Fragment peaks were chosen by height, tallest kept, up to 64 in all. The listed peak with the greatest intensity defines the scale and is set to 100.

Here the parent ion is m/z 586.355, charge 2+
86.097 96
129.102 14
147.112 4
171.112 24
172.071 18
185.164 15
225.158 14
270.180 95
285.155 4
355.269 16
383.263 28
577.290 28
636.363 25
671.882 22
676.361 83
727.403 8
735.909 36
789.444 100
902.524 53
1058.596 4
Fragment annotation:
147.11: y_1 +K
577.29: y_6
676.36: y_7 +V
789.44: y_8 +L
902.52: y_9 +I
171.11: b_2 +LG
270.18: b_3 +V
383.26: b_4 +I
129.10: y_1-18
355.27: a_4
86.10: imm L/I
Leading candidate: LGVILVNSASAK (confidence 99%)
Calculated monoisotopic mass: 1170.6972 Da; Matched intensity: 79%; Bonds covered: 6 of 11; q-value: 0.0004; Stretches of unproven order: L1-G2, N7-A11

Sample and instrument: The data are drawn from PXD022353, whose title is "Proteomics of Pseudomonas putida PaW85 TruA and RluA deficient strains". Sample source (organism): Pseudomonas putida KT2440. The sample: strain: PaW85 (KT2440 isogenic); material: whole cells; genotype: wild type; medium: M9 glucose + casamino acids; time: mid-log phase. The digesting enzyme was trypsin. Instrument used: LTQ Orbitrap XL.